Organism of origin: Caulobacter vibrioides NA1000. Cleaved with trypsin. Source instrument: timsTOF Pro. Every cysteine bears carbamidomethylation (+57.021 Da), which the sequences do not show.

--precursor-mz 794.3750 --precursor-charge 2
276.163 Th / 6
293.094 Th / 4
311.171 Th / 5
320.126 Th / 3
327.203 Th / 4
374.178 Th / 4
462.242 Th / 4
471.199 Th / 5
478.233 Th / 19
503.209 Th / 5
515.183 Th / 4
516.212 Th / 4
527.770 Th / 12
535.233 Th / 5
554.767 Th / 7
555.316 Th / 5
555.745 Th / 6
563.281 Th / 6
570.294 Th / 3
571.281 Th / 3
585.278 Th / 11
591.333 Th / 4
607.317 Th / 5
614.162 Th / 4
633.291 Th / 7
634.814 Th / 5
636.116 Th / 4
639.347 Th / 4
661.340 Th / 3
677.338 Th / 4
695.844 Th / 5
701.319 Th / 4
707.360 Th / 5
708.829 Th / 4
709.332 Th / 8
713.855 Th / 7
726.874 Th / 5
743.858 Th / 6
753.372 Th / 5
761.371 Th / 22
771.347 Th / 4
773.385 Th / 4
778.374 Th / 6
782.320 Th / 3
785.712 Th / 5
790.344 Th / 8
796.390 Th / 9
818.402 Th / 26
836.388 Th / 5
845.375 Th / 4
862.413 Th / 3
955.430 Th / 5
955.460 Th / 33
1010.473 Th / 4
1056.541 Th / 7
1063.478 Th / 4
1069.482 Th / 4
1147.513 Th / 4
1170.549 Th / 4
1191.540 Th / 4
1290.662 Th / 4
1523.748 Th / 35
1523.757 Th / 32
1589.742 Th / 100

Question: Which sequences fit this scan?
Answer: TAM[+15.9949]VDVHGQLDETR
Confidence: 99%

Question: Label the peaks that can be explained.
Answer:
- y2, 276.163
- b3, 320.126
- y8^2+, 478.233
- y4-NH3, 503.209
- b5-H2O, 516.212
- y9^2+, 527.770
- y10^2+, 585.278
- b6, 633.291
- y11^2+, 634.814
- y13^2+, 743.858
- y6, 761.371
- y7, 818.402
- b9, 955.430
- y8, 955.460

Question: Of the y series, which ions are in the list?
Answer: y2, y6, y7, y8, y9, y10, y11 and y13.

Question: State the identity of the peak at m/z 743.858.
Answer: For m/z 743.858, the assignment is y13^2+: the last 13 residues (AMVDVHGQLDETR), charge 2+.

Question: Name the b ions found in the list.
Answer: b3, b6 and b9.

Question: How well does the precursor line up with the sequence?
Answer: -0.3 ppm, based on a calculated m/z of 794.3752.